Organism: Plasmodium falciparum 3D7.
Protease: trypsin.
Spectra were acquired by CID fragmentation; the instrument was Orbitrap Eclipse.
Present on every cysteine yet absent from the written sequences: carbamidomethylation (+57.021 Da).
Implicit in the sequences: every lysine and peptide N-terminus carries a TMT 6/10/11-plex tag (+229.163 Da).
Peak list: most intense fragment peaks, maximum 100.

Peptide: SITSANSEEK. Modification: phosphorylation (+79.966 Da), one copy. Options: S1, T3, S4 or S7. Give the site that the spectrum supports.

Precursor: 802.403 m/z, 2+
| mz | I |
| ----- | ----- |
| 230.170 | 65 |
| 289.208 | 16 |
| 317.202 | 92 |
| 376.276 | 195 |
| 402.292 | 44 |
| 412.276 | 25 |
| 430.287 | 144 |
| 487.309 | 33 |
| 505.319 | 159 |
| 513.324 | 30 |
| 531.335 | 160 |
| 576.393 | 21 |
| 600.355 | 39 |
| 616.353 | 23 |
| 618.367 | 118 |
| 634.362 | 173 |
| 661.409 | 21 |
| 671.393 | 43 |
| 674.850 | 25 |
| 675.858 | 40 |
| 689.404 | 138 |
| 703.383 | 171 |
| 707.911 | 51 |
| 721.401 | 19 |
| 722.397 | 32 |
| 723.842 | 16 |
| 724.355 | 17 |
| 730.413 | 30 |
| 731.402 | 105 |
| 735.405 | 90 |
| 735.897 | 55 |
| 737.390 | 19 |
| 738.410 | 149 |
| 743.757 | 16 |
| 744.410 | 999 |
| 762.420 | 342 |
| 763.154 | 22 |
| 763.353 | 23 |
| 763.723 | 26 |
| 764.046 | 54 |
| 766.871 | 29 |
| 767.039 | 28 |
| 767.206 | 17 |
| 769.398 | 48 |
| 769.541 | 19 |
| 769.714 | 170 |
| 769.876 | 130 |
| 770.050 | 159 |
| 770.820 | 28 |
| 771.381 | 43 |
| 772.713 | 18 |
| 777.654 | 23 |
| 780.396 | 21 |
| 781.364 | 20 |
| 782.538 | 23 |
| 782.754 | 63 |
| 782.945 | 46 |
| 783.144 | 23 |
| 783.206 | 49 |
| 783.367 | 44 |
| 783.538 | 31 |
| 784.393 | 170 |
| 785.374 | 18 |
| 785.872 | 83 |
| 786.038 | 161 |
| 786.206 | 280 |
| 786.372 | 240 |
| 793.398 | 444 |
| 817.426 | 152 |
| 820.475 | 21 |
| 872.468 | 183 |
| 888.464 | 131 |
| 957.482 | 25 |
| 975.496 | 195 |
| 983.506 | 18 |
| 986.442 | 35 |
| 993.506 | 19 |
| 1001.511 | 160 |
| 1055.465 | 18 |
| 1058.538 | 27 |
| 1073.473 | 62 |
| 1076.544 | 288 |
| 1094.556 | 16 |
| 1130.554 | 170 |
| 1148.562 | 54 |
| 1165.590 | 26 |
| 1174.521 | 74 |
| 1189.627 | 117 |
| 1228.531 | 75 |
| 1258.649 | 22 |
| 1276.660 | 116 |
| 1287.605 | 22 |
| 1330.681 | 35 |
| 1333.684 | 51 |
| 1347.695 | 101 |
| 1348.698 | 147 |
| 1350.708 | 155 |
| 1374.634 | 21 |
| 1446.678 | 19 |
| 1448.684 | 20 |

The fragment evidence, b4 at 618.367, b5 at 689.404 and y6 at 986.442, agrees with S7 but not with S4. Supporting ion data: b3 at 531.335, b4 at 618.367 and b5 at 689.404. Fit: S7, not T3. Agreement with b2 at 430.287, b3 at 531.335 and b5 at 689.404 is found for S7 but not for S1. Result: site S7, SITSANS[Phospho]EEK.

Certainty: 99%
Fragment matches:
whole tag	230.170
a1	289.208
b1	317.202
y1	376.276
a2	402.292
b2-18	412.276
b2	430.287
y2-18	487.309
y2	505.319
b3-18	513.324
b3	531.335
b4-18	600.355
y3-18	616.353
b4	618.367
y3	634.362
a5	661.409
b5-18	671.393
b5	689.404
y4-98	703.383
precursor-18^2	793.398
y5-98	817.426
b7-98	872.468
y6-98	888.464
y7-98	975.496
y6	986.442
b8-98	1001.511
y7-18	1055.465
y7	1073.473
y8-98	1076.544
b9-98	1130.554
y8	1174.521
y9-98	1189.627
b9	1228.531
y9	1287.605